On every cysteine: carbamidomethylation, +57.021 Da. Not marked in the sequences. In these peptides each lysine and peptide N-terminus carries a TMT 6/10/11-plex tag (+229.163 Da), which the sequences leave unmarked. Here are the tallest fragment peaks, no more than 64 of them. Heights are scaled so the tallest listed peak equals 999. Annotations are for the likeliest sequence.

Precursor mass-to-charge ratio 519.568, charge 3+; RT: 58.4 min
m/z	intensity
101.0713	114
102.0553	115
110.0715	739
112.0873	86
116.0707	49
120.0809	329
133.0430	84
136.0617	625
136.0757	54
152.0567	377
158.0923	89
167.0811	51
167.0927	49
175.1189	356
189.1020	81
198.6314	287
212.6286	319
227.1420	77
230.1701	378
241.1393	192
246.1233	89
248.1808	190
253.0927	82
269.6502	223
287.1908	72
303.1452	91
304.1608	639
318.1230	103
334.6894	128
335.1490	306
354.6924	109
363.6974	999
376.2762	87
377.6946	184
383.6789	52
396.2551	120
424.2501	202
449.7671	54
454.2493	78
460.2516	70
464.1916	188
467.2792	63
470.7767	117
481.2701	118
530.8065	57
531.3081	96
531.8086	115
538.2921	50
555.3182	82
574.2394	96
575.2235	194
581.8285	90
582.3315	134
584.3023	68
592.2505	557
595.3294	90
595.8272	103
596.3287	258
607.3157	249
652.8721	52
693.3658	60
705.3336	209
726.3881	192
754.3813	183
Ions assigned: y1 +R (175.1189), y2 +C (335.1490), y3 +E (464.1916), y4 +Q (592.2505), y5 +I (705.3336), b1 +G (287.1908), b2 +H (424.2501), b2++ (212.6286), b3 +G (481.2701), b3++ (241.1393), b4 +G (538.2921), b4++ (269.6502), y1-NH3 (158.0923), y2-NH3 (318.1230), y4-H2O (574.2394), y4-NH3 (575.2235), b5-H3PO4 (607.3157), b5-H3PO4++ (304.1608), b6-H3PO4 (754.3813), b6-H3PO4++ (377.6946), a2 (396.2551), Q immonium (101.0713), E immonium (102.0553), H immonium (110.0715), R-NH3 immonium (112.0873), F immonium (120.0809), C(cam) immonium (133.0430), tag ion (230.1701)
Possible sequences:
#1 GHGGS[+79.9663]FIQECR, 99%
Protein match: Prickle-like protein 2 (Prickle2, Q80Y24); Protein positions: 459-469

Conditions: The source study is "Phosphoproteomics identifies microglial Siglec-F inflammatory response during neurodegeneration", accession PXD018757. Organism of origin: Mus musculus. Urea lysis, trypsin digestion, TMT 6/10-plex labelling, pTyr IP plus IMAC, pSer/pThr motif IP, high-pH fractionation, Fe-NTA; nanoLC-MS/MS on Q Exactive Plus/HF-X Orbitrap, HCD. Recorded for this sample: method: TMT labelled, phosphopeptide enrichment, LC-MS/MS. Proteolytic enzyme: trypsin. The peptide ions were fragmented by HCD.